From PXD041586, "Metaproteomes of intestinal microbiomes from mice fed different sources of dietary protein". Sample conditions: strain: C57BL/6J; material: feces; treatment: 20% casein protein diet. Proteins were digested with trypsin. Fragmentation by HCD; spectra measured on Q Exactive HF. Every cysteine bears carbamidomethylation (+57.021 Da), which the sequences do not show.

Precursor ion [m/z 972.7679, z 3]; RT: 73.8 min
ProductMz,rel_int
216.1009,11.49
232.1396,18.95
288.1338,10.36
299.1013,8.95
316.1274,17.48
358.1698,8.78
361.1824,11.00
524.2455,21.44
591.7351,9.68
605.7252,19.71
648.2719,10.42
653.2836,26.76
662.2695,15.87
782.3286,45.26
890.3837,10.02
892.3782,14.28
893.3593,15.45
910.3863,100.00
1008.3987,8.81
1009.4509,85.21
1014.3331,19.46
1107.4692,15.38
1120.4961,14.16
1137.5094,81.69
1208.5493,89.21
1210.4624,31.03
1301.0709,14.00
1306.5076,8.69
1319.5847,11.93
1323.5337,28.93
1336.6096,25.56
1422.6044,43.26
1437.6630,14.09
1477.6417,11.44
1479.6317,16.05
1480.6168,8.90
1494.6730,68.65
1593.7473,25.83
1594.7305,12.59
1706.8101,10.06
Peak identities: y2 (232.1396), y3 (361.1824), y4 (524.2455), y5 (653.2836), y6 (782.3286), y7 (910.3863), y8 (1009.4509), y9 (1137.5094), y10 (1208.5493), y11 (1336.6096), y12 (1437.6630), y13 (1494.6730), y14 (1593.7473), y15 (1706.8101), y24++ (1301.0709), b2 (316.1274), b9 (1014.3331), b11 (1210.4624), b11++ (605.7252), b12 (1323.5337), b12++ (662.2695), b13 (1422.6044), b14 (1479.6317), b17++ (890.3837), y7-H2O (892.3782), y7-NH3 (893.3593), y9-NH3 (1120.4961), y11-NH3 (1319.5847), y13-NH3 (1477.6417), b12-NH3 (1306.5076), a2 (288.1338), GTQA internal (358.1698)
Rank 1: WEGDGN(+0.98)GHCPVLVGTQAQVQEEYEGR - probable, 90%
Chemical formula: C123H182N36O45S
Theoretical neutral mass: 2915.2780 Da
Error: +1.3 ppm
Bond coverage: 16 of 25
From protein: Polymeric immunoglobulin receptor (Pigr, O70570)
Location: 386-411